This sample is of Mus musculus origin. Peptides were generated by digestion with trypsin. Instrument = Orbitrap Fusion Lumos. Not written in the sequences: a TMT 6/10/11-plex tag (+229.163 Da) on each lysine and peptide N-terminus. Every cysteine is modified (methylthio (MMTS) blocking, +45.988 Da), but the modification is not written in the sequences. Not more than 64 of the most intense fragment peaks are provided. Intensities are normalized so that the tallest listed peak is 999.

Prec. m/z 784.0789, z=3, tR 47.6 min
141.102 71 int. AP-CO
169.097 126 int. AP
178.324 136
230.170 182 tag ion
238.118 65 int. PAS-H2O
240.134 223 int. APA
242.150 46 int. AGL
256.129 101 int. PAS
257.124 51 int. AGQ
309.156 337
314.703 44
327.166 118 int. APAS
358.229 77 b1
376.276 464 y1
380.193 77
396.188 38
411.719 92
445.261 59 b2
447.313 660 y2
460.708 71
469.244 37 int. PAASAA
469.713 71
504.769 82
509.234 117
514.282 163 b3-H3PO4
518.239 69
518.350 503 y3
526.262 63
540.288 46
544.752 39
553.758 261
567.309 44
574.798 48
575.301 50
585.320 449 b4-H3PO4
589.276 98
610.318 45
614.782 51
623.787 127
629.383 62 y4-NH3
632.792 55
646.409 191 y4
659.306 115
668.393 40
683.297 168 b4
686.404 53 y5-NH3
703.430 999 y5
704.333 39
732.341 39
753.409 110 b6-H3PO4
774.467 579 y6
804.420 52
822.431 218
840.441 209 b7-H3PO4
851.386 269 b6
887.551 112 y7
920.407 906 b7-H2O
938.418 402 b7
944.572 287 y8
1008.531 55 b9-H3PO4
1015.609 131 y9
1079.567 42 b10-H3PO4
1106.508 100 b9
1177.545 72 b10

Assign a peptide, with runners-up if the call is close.
1. QSS(ph)APASPAASAAGLAGQAAK (prob. 95%)

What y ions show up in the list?
y1, y2, y3, y4, y5, y6, y7, y8 and y9.

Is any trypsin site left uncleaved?
None were missed.

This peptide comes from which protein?
Calcium/calmodulin-dependent protein kinase II gamma (Camk2g, A0A286YCW8), residues 87 to 107.

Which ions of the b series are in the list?
b1, b2, b4, b6, b7, b9 and b10.